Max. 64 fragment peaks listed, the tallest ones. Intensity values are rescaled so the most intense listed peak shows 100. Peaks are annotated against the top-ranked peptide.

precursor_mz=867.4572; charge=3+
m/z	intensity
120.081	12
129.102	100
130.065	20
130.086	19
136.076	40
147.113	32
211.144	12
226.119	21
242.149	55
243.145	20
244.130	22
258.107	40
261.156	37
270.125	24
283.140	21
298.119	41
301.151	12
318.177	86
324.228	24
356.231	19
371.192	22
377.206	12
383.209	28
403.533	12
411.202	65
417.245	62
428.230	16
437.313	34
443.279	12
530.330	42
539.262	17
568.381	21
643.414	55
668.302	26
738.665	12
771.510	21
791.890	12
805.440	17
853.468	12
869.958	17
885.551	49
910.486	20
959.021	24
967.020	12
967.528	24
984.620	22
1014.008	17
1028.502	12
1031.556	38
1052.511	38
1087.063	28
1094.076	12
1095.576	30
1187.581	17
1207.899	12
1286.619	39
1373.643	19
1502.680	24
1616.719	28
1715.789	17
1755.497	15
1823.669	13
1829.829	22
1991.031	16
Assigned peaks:
- y1, 147.113
- y2, 261.156
- y3, 318.177
- y4, 417.245
- y5, 530.330
- y6, 643.414
- y7, 771.510
- y8, 885.551
- y8 2+, 443.279
- y9, 984.620
- y16 2+, 910.486
- y17 2+, 967.020
- y18 2+, 1031.556
- y19 2+, 1095.576
- b2, 298.119
- b3, 411.202
- b4, 539.262
- b5, 668.302
- b8, 1052.511
- b10, 1286.619
- b11, 1373.643
- b12, 1502.680
- b13, 1616.719
- b14, 1715.789
- b15, 1829.829
- y1-H2O, 129.102
- y1-NH3, 130.086
- y2-H2O, 243.145
- y2-NH3, 244.130
- y3-NH3, 301.151
- y19-NH3 2+, 1087.063
- a2, 270.125
- a3, 383.209
- int LQ, 242.149
- int QE, 258.107
- int NKL, 356.231
- int LQE, 371.192
- int WLQ, 428.230
- imm Y, 136.076
- y17 2+ 13C, 967.528
ID: [Gln->pyro-Glu]-QWLQEIDRYASENVNKLLVGNK
Estimated confidence: high, 99%
Next best: none
Mods: cyclisation to pyroglutamate on the N-terminus | Elemental formula: C116H182N32O36 | Calculated mass: 2599.3395 Da | Cleavages seen: 18 of 21 | Order not fixed by the main ion series: Q1-W2, D7-R8, Y9-A10

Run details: Species: Homo sapiens. Recorded for this sample: clinical group: histologically normal; time: fetal; material: testis; extract: basic reversed-phase peptide fractionation; method: basic reversed-phase fractionation, LTQ Orbitrap Elite; fraction: 01. enzyme=trypsin. MS/MS fragmentation: HCD.